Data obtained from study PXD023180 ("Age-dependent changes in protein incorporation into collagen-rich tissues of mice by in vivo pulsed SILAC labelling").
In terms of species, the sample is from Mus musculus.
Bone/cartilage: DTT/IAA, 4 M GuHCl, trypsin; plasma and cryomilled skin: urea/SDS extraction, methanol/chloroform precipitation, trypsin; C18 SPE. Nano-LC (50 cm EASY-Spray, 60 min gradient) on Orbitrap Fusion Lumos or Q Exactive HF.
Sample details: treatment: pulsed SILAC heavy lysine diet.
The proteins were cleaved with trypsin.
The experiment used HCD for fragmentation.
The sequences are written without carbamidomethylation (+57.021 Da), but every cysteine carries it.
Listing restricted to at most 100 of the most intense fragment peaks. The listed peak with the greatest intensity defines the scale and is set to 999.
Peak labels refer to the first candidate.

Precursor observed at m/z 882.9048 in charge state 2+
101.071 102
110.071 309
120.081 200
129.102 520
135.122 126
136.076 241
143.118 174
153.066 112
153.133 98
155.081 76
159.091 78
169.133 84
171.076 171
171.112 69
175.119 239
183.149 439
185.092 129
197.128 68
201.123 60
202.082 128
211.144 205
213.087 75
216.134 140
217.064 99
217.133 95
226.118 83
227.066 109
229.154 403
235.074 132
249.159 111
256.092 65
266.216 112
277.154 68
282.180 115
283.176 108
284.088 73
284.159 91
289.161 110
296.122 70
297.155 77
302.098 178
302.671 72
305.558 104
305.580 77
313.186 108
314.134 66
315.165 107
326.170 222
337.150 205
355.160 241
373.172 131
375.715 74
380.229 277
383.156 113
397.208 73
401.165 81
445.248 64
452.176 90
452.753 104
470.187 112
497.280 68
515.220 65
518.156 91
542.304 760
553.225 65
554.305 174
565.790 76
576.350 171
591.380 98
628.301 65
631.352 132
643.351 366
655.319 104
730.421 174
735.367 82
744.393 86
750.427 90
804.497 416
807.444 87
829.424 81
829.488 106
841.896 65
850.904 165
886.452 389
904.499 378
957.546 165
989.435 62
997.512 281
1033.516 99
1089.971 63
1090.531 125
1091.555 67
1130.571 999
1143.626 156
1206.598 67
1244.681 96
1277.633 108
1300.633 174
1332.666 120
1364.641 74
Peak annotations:
175.119,y1 +R
289.161,y2 +N
445.248,y4 +GV
542.304,y5 +P
643.351,y6 +T
829.424,y7 +W
886.452,y8 +G
1033.516,y9 +F
1130.571,y10 +P
565.790,y10^2+
1364.641,y12 +SM(ox)
302.098,b3 +EDG
401.165,b4 +V
1300.633,y12-CH4SO
227.066,b2-H2O
284.088,b3-H2O
383.156,b4-H2O
470.187,b5-H2O
373.172,a4
850.904,parent-CH4SO^2+
120.081,imm F
159.091,imm W
Candidates, best first:
#1 EDGVSM(ox)PFGWTPGVNR: almost certain, 99%
PTMs: oxidation on M6
Molecular formula: C77H113N21O25S
Calculated mass: 1763.7937 Da
Intensity explained: 31%
Bonds covered: 11 of 15
Species: Mus musculus
Precursor neutral mass: 1763.795 Da
Cleavage: one end was not made by the enzyme
Residues whose order the peaks leave open: E1-G3, S5-M6, G13-V14